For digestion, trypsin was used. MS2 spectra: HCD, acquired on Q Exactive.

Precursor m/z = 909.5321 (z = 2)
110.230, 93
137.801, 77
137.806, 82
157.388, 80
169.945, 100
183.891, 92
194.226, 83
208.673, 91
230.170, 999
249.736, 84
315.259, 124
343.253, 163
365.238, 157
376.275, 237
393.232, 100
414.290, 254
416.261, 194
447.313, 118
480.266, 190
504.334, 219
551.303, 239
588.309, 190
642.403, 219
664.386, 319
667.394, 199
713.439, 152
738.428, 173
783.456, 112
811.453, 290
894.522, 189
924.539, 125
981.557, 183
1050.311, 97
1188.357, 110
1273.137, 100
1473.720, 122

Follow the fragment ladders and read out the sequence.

Precursor neutral mass is 1817.050 Da (m/z 909.5321, charge state 2+).

Stepping through the y ions from the C-terminus, beginning from water plus a proton (19.018):
y1 376.275: +357.257 = K(+229.16)
y2 447.313: +71.038 = A
y3 504.334: +57.021 = G
y4 667.394: +163.060 = Y
y5 738.428: +71.034 = A
y? 894.522: +156.094 = a gap that could be R, or G + V
End of the y ladder to MH+: 923.53 = residues not identified by this step

Start at 1.007 (a proton) and follow the b series from the N-terminus:
b1 393.232: +392.225 = Y with the terminal +229.16
b2 480.266: +87.034 = S
b3 551.303: +71.037 = A
b4 664.386: +113.083 = L/I
b5 811.453: +147.067 = F
b6 924.539: +113.086 = L/I
b7 981.557: +57.018 = G

Joining the ladders at b 981.557 and y 738.428: 99.08 = V

The peptide in the match is (tmt)-YSALFLGVAYGAK(tmt), at 1817.049 Da by calculation. The steps do not tell L from I, so the letters chosen there are not shown by the ladders.

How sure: 0.99
Peak identities:
whole tag	230.17
a1+	365.24
y1+	376.28
b1+	393.23
y2+	447.31
b2+	480.27
y3+	504.33
b3+	551.30
b4+	664.39
y4+	667.39
y5+	738.43
a5+	783.46
b5+	811.45
y7+	894.52
b6+	924.54
b7+	981.56